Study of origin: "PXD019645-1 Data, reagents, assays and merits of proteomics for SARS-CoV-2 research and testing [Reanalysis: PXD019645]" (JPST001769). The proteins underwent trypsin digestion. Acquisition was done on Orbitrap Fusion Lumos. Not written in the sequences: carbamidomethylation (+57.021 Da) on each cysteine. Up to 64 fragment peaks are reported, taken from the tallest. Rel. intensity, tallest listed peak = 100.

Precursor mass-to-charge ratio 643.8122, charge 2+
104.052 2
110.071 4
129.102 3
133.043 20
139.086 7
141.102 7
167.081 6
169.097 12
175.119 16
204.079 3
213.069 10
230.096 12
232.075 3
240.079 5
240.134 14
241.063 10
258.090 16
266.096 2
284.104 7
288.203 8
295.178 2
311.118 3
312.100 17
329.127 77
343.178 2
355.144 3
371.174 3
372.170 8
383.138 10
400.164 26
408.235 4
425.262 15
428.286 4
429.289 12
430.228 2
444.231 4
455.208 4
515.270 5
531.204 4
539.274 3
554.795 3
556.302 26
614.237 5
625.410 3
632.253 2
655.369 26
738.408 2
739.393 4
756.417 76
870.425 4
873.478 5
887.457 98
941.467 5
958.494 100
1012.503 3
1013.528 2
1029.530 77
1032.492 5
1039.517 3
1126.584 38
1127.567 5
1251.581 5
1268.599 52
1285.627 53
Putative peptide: CPAAMTVMHLR (confident)
PTMs: only the fixed ones | Explained intensity: 75% | Bonds covered: 10 of 10 | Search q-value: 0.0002
Explained peaks: 104.052 (imm. M), 110.071 (imm. H), 133.043 (a1), 141.102 (internal-PA-CO), 169.097 (internal-PA), 175.119 (y1), 230.096 (a2), 240.079 (b2-H2O), 240.134 (internal-PAA), 258.090 (b2), 288.203 (y2), 311.118 (b3-H2O), 329.127 (b3), 371.174 (internal-PAAM), 372.170 (a4), 400.164 (b4), 408.235 (y3-NH3), 425.262 (y3), 444.231 (y7²⁺), 515.270 (y9²⁺), 531.204 (b5), 539.274 (y4-NH3), 554.795 (y10-H2O²⁺), 556.302 (y4), 614.237 (b6-H2O), 632.253 (b6), 655.369 (y5), 738.408 (y6-H2O), 739.393 (y6-NH3), 756.417 (y6), 870.425 (y7-NH3), 887.457 (y7), 941.467 (y8-NH3), 958.494 (y8), 1012.503 (y9-NH3), 1029.530 (y9), 1126.584 (y10)